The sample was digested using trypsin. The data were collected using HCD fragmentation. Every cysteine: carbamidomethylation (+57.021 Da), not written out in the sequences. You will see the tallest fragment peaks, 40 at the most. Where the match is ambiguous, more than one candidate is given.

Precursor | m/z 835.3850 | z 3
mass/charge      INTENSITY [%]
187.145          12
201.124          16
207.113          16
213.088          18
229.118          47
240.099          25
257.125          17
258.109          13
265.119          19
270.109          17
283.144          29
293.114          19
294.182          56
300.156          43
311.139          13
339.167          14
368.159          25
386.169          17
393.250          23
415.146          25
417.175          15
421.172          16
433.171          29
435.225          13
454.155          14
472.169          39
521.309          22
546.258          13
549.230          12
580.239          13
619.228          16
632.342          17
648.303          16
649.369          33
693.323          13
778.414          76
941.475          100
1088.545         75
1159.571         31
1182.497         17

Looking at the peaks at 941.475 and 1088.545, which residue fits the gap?
With a residue mass of 147.068, phenylalanine (F) matches the gap of 147.070.

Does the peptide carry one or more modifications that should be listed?
No.

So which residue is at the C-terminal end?
Lysine, written K.

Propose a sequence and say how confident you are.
{"IDAYTFGPDSDYAFYEQQVFK": "99%"}

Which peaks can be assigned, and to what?
294.182 = y(2), 393.250 = y(3), 521.309 = y(4), 649.369 = y(5), 778.414 = y(6), 941.475 = y(7), 1088.545 = y(8), 1159.571 = y(9), 229.118 = b(2), 300.156 = b(3), 1182.497 = b(11), 632.342 = y(5)-NH3, 546.258 = b(5)-H2O, 693.323 = b(6)-H2O, 201.124 = a(2), 213.088 = int. PD, 240.099 = int. EQ-H2O, 257.125 = int. QQ, 258.109 = int. EQ, 265.119 = int. YT, 270.109 = int. GPD, 283.144 = int. FY-CO, 293.114 = int. YE, 311.139 = int. FY, 368.159 = int. EQQ-H2O, 386.169 = int. EQQ, 415.146 = int. PDSD, 417.175 = int. FGPD, 421.172 = int. YEQ, 549.230 = int. YEQQ

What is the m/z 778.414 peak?
Ion: y(6). m/z: 778.414. Corresponds to the last 6 residues (EQQVFK), charge 1+.

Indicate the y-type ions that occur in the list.
y2, y3, y4, y5, y6, y7, y8 and y9.

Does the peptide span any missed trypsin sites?
None were missed.

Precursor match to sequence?
Error in ppm: +4.5 (calculated m/z 835.3813).